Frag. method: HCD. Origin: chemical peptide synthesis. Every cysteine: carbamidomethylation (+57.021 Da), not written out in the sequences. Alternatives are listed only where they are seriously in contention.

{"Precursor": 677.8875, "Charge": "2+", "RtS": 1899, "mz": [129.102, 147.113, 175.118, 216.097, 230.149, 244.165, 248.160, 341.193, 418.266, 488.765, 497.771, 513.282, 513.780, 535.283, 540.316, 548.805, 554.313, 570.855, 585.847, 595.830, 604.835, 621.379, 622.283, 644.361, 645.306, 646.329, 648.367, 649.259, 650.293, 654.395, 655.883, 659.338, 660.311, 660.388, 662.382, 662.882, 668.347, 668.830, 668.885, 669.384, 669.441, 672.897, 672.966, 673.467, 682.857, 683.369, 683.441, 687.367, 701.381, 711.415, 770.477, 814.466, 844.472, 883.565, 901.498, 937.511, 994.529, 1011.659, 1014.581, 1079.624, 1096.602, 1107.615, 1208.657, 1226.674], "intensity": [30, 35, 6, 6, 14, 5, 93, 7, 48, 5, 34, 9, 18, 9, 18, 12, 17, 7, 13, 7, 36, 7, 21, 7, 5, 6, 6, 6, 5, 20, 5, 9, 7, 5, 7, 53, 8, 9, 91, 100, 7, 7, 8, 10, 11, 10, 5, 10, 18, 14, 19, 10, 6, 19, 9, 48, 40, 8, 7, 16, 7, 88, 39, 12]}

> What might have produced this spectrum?
SPRLSLGPEGITK
Match probability: 0.99
Could also be: none

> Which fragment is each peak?
y_1-18 at 129.102 | y_1 at 147.113 | y_2-18 at 230.149 | y_2 at 248.160 | b_3 at 341.193 | y_4 at 418.266 | b_10-18(2+) at 488.765 | b_10(2+) at 497.771 | b_11(2+) at 554.313 | y_11(2+) at 585.847 | b_12-18(2+) at 595.830 | b_12(2+) at 604.835 | y_6 at 644.361 | b_6 at 654.395 | precursor-18(2+) at 668.885 | precursor-18(2+) 13C at 669.384 | y_7-18 at 683.369 | y_7 at 701.381 | b_7 at 711.415 | y_8 at 814.466 | y_9 at 901.498 | b_9 at 937.511 | b_10 at 994.529 | y_10 at 1014.581 | a_11 at 1079.624 | b_11 at 1107.615 | b_12 at 1208.657
Further peaks fit a co-eluting peptide: NTEKLTPAGLAIK, 2+, precursor 678.40. Ions: b_2 at 216.097 | b_6 at 687.367 | y_8 at 770.477 | y_9 at 883.565 | y_10 at 1011.659 | b_11 at 1096.602